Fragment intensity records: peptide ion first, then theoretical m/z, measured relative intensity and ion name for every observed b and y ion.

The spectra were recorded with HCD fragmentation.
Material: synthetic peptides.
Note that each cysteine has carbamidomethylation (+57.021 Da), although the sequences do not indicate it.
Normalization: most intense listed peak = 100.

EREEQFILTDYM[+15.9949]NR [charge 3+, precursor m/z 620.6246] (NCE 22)
(175.119, 1) [y1] (286.151, 1) [b2]
(289.162, 3) [y2] (300.134, 2) [y4^2+]
(336.651, 4) [b5^2+] (357.647, 1) [y5^2+]
(408.171, 24) [y6^2+] (410.185, 31) [b6^2+]
(436.197, 7) [y3] (464.713, 22) [y7^2+]
(466.727, 41) [b7^2+] (521.255, 4) [y8^2+]
(523.269, 23) [b8^2+] (573.793, 15) [b9^2+]
(594.790, 2) [y9^2+] (599.261, 27) [y4]
(631.307, 3) [b10^2+] (672.295, 24) [b5]
(712.838, 1) [b11^2+] (714.288, 48) [y5]
(815.335, 100) [y6] (819.363, 82) [b6]
(928.419, 74) [y7] (932.447, 65) [b7]
(1041.503, 6) [y8] (1045.531, 19) [b8]
(1146.579, 2) [b9] (1261.606, 2) [b10]

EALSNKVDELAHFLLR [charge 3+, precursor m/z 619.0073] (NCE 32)
(175.119, 25) [y1] (201.087, 61) [b2]
(288.203, 11) [y2] (314.171, 9) [b3]
(343.211, 89) [y5^2+] (378.729, 26) [y6^2+]
(401.203, 2) [b4] (401.287, 32) [y3]
(435.271, 16) [y7^2+] (493.743, 4) [b9^2+]
(499.793, 18) [y8^2+] (548.355, 100) [y4]
(557.306, 21) [y9^2+] (606.840, 37) [y10^2+]
(654.333, 7) [b12^2+] (670.888, 33) [y11^2+]
(685.414, 81) [y5] (727.909, 26) [y12^2+]
(742.409, 4) [b7] (756.452, 54) [y6]
(771.425, 63) [y13^2+] (827.967, 26) [y14^2+]
(857.436, 12) [b8] (863.486, 5) [y15^2+]
(869.536, 16) [y7] (986.479, 12) [b9]
(998.578, 11) [y8] (1099.563, 2) [b10]
(1113.605, 28) [y9] (1170.600, 5) [b11]
(1212.674, 18) [y10]

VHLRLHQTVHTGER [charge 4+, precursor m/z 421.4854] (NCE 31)
(175.119, 24) [y1] (231.619, 9) [y4^2+]
(237.135, 49) [b2] (253.664, 3) [b4^2+]
(300.148, 35) [y5^2+] (304.162, 5) [y2]
(329.195, 9) [b8^3+] (349.683, 4) [y6^2+]
(350.219, 3) [b3] (361.183, 48) [y3]
(378.735, 6) [b6^2+] (400.206, 3) [y7^2+]
(407.904, 5) [b10^3+] (442.764, 15) [b7^2+]
(445.241, 4) [y11^3+] (462.231, 100) [y4]
(464.236, 6) [y8^2+] (482.936, 74) [y12^3+]
(493.288, 40) [b8^2+] (506.320, 2) [b4]
(528.622, 59) [y13^3+] (532.765, 4) [y9^2+]
(542.822, 5) [b9^2+] (599.290, 58) [y5]
(667.358, 4) [y11^2+] (698.358, 12) [y6]
(723.900, 6) [y12^2+] (756.463, 5) [b6]
(799.406, 11) [y7] (927.464, 3) [y8]
(985.569, 5) [b8] (1084.637, 1) [b9]

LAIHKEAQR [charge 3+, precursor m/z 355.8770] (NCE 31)
(175.119, 8) [y1] (185.128, 7) [b2]
(303.178, 2) [y2] (316.180, 4) [y5^2+]
(374.215, 12) [y3] (384.709, 100) [y6^2+]
(441.251, 12) [y7^2+] (476.770, 29) [y8^2+]
(503.257, 31) [y4] (631.352, 49) [y5]
(768.411, 11) [y6]

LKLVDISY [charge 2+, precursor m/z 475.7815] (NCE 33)
(182.081, 100) [y1] (242.186, 14) [b2]
(269.113, 62) [y2] (285.186, 1) [b5^2+]
(355.270, 10) [b3] (454.339, 9) [b4]
(569.366, 27) [b5] (682.450, 13) [b6]
(769.482, 7) [b7] (837.472, 3) [y7]

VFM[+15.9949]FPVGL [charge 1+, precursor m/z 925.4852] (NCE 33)
(189.123, 4) [y2] (247.144, 17) [b2]
(288.192, 9) [y3] (385.245, 100) [y4]
(394.180, 85) [b3] (532.313, 34) [y5]
(541.248, 8) [b4] (638.301, 9) [b5]

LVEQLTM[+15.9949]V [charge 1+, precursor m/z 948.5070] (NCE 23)
(213.160, 6) [b2] (265.122, 13) [y2]
(342.202, 5) [b3] (366.169, 39) [y3]
(470.261, 47) [b4] (479.253, 41) [y4]
(583.345, 100) [b5] (607.312, 46) [y5]
(684.393, 73) [b6] (736.355, 40) [y6]
(831.428, 75) [b7] (835.423, 4) [y7]